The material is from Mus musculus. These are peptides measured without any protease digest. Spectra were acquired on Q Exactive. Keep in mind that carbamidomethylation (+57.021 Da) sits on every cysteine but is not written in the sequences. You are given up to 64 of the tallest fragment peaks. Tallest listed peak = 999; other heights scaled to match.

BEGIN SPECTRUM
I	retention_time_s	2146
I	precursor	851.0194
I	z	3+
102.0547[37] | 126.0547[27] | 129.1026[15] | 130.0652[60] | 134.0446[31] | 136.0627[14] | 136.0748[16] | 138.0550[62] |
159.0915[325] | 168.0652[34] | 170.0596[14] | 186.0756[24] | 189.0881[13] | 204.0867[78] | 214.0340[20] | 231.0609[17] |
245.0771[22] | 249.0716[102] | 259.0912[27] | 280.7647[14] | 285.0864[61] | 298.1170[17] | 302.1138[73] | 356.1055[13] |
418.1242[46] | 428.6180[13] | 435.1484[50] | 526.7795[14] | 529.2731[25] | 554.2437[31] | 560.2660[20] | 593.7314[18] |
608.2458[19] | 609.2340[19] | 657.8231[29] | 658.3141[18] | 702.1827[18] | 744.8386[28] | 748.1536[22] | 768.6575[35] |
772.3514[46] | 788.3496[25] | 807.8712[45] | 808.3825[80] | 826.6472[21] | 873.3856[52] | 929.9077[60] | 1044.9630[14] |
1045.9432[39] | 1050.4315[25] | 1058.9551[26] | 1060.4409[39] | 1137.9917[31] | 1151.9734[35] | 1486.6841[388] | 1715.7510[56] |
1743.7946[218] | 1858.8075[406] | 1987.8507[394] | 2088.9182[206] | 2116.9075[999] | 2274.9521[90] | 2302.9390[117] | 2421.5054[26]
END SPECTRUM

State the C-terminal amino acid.
Aspartate (D)

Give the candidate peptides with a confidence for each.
{"SERNTAEIREQGDGAEDEEWDD": "firm"}

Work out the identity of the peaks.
{"imm. E": 102.0547, "y1": 134.0446, "imm. W": 159.0915, "a2": 189.0881, "y2-H2O": 231.0609, "int ED": 245.0771, "y2": 249.0716, "int EE": 259.0912, "int WD": 302.1138, "y3": 435.1484, "b9++": 529.2731, "b11++": 657.8231, "b14++": 772.3514, "b7": 788.3496, "b15++": 807.8712, "b17++": 929.9077, "b19-NH3++": 1050.4315, "b19++": 1058.9551, "b20++": 1151.9734, "b13": 1486.6841, "b16": 1743.7946, "b17": 1858.8075, "b18": 1987.8507, "b19": 2116.9075, "b20": 2302.9390}

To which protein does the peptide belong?
Arpin (Arpin, Q9D0A3), residues 205 to 226.